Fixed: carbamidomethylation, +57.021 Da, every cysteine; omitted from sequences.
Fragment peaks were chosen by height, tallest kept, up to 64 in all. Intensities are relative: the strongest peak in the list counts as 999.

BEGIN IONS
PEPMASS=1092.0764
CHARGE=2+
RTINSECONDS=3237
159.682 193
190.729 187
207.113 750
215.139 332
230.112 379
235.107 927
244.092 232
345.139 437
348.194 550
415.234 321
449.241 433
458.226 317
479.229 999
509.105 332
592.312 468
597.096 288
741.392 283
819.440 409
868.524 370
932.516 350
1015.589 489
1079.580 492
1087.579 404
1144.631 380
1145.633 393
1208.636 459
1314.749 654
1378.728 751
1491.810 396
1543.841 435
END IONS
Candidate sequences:
1. SFLTQDLGLEFLNLINM[Oxidation]AK, secure, 99%
Modified residues: oxidation on M17 | Chemical formula: C99H159N23O30S | Monoisotopic mass: 2182.1344 Da | Mass error: +1.8 ppm | Intensity explained: 82% | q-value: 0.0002 | Order not fixed by the main ion series: S1-F2, Q5-D6, G8-L9, N13-L14, N16-K19
Annotation:
207.113 a2
215.139 internal LT
230.112 internal TQ
235.107 b2
244.092 internal QD
345.139 internal TQD
348.194 b3
449.241 b4
458.226 internal LTQD
479.229 y4
592.312 y5
819.440 y7
868.524 y8-CH4SO
932.516 y8
1015.589 y9-CH4SO
1079.580 y9
1144.631 y10-CH4SO
1145.633 y10-CH4SO M+1
1208.636 y10
1314.749 y12-CH4SO
1378.728 y12
1491.810 y13

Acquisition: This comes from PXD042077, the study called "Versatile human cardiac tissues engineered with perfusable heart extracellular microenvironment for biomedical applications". The specimen is from Sus scrofa domesticus. Decellularized porcine heart extracellular matrix (HEM) hydrogel, used as a scaffold for engineered human cardiac tissues, was profiled by bottom-up proteomics. The design tests reproducibility across production batches from one donor (A#1–A#3) and across different donor hearts (A, B, C). Experimental condition: material: decellularized heart extracellular matrix hydrogel. Digestion: trypsin. The mass spectrometer used was Q Exactive HF, with HCD as the fragmentation method.